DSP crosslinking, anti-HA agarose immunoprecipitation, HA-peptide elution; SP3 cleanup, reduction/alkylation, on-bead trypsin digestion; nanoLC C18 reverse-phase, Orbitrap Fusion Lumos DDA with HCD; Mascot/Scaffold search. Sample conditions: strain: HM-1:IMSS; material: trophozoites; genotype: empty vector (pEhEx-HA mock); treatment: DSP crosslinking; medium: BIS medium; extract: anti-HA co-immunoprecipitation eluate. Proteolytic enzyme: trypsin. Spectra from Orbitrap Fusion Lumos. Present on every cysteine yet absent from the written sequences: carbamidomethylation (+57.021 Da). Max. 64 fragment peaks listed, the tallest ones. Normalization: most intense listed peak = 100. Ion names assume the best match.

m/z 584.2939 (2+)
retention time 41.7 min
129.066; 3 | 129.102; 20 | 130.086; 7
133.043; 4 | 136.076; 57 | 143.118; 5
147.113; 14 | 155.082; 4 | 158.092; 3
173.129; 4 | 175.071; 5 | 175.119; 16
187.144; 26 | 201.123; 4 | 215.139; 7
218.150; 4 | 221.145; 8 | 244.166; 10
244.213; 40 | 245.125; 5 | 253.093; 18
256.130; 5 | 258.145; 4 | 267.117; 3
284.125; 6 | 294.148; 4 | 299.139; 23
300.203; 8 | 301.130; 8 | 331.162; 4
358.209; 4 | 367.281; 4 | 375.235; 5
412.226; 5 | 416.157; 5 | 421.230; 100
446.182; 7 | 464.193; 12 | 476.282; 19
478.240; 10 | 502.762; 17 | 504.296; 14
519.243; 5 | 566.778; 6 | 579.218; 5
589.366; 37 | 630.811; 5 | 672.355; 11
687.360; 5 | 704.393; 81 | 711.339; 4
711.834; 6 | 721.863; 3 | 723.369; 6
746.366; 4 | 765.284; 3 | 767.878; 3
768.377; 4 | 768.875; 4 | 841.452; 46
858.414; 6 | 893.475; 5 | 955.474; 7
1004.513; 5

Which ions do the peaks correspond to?
y7++ (421.230), y6 (704.393), imm. Y (136.076), y7 (841.452), y5 (589.366), int(IT-CO) (187.144), a2 (299.139), y4 (476.282), int(HD) (253.093), y8++ (502.762), y1 (175.119), b3 (464.193), int(YH) (301.130), b3-H2O (446.182), int(IT) (215.139), y3 (375.235), y6-NH3 (687.360), b4 (579.218), y8 (1004.513), y7-H2O++ (412.226), y2-NH3 (245.125), int(YHD) (416.157), int(LS) (201.123), y3-NH3 (358.209), int(LS-CO) (173.129), y1-NH3 (158.092)

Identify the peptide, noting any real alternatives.
YYHDITLSR
Chance of being right: 99%
Competing matches: none close

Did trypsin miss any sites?
Zero missed sites.

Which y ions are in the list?
y1, y3, y4, y5, y6, y7 and y8.

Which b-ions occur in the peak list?
b3 and b4.

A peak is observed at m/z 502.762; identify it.
The signal at m/z 502.762 is annotated y8++: the last 8 residues (YHDITLSR), charge 2+.